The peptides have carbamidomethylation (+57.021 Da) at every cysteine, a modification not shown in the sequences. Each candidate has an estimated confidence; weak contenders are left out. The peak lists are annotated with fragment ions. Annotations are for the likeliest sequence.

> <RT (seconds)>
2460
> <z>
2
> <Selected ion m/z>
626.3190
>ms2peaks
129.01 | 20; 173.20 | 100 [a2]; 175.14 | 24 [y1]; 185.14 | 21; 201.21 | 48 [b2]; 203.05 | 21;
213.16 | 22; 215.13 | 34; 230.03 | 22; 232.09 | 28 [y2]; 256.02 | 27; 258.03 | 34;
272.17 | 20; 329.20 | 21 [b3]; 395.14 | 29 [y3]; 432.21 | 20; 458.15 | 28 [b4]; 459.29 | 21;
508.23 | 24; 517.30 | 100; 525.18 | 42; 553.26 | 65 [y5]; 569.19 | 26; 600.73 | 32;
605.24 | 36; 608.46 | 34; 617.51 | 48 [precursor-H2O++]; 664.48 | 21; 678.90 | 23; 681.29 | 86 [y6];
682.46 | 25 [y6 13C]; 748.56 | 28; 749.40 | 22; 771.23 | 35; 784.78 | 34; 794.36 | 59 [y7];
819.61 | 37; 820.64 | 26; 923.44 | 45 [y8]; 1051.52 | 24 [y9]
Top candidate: SLQEIQSAYGR (prob. 0.99)
Monoisotopic mass: 1250.6255 Da; Mass error: -1.7 ppm; Intensity explained: 45%; Cleavages seen: 8 of 10; Order taken from the database: S1-L2, S7-A8

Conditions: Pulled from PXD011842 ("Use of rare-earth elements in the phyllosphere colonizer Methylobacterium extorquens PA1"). The sample under study is from Methylorubrum extorquens PA1. Sample details: strain: PA1; material: bacterial cells; setting: in planta (Arabidopsis thaliana phyllosphere). Peptides were generated by digestion with trypsin. The measurements used Orbitrap Fusion as the mass spectrometer and HCD for fragmentation. Fragment tolerance: 0.5 m/z.